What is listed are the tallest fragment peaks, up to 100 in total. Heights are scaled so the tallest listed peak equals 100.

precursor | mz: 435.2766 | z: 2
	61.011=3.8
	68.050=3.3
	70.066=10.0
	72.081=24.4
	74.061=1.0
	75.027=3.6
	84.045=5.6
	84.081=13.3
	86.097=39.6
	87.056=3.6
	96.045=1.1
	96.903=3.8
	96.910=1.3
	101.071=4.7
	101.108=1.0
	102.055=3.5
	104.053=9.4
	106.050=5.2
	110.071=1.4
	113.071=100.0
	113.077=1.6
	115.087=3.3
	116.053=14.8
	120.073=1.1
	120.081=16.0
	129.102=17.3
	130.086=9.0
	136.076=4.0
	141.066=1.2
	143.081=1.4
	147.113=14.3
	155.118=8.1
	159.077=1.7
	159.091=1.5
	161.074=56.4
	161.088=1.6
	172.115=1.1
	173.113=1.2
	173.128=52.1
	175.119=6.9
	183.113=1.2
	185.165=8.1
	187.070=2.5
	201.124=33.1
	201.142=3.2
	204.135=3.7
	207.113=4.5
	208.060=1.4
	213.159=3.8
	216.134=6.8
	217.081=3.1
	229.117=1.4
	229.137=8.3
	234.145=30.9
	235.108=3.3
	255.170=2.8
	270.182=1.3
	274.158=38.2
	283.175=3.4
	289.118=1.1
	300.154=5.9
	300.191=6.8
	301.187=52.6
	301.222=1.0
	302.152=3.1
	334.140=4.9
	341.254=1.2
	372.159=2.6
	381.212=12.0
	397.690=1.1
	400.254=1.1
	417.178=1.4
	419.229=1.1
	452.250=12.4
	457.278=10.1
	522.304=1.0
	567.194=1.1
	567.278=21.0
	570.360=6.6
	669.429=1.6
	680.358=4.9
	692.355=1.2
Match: SLVLGVPGK (highly likely); alternatively SLVIGVPGK (less likely)
Calculated monoisotopic mass: 868.5382 Da; Mass error: +0.5 ppm; Share of listed intensity explained: 39%; Backbone bonds with an ion: 7 of 8; Order not shown by the fragments: S1-L2
Fragment assignments for the leading candidate: 70.066 = immonium P, 72.081 = immonium V, 84.081 = immonium K-NH3, 86.097 = immonium L/I, 101.108 = immonium K, 129.102 = y1-H2O, 130.086 = y1-NH3, 147.113 = y1, 173.128 = a2, 183.113 = b2-H2O, 201.124 = b2, 204.135 = y2, 270.182 = int. VLG, 283.175 = y3-H2O, 300.191 = b3, 301.187 = y3, 400.254 = y4, 457.278 = y5, 570.360 = y6, 669.429 = y7

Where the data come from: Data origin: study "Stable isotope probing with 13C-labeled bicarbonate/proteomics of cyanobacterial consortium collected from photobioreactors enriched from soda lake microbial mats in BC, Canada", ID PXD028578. This one is from Phormidium sp. OSCR. Experimental condition: material: cell pellet; treatment: 13C-bicarbonate (2% 13C); setting: stirred photobioreactor, 16:8 h light:dark. The protease here was trypsin. Data were collected with HCD fragmentation on Q Exactive.